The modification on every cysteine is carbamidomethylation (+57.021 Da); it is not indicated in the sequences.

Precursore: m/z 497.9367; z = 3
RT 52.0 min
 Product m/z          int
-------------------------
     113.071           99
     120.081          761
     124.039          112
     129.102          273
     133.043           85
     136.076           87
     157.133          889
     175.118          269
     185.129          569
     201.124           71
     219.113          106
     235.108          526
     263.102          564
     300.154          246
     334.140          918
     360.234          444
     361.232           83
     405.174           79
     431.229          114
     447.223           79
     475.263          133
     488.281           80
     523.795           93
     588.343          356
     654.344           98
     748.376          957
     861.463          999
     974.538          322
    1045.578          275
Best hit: LADFALLCLDGKR, 99%
PTMs: only the fixed ones
Molecular formula: C66H110N18O19S
Calculated mass: 1490.7915 Da
Bonds covered: 10 of 12
Order not fixed by the main ion series: L1-A2, G11-K12
Labelled peaks: [(861.463, "y7"), (748.376, "y6"), (334.140, "ADF internal"), (157.133, "a2"), (120.081, "imm F"), (185.129, "b2"), (263.102, "DF internal"), (235.108, "DF-CO internal"), (360.234, "y3"), (588.343, "y5"), (974.538, "y8"), (1045.578, "y9"), (175.118, "y1"), (300.154, "b3"), (475.263, "y4"), (431.229, "y7++"), (219.113, "FA internal"), (654.344, "y11++"), (133.043, "imm C(cam)"), (405.174, "ADFA internal"), (447.223, "b4")]

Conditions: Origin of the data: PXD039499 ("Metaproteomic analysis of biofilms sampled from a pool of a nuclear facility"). The digestion used trypsin. Recorded on Q Exactive HF.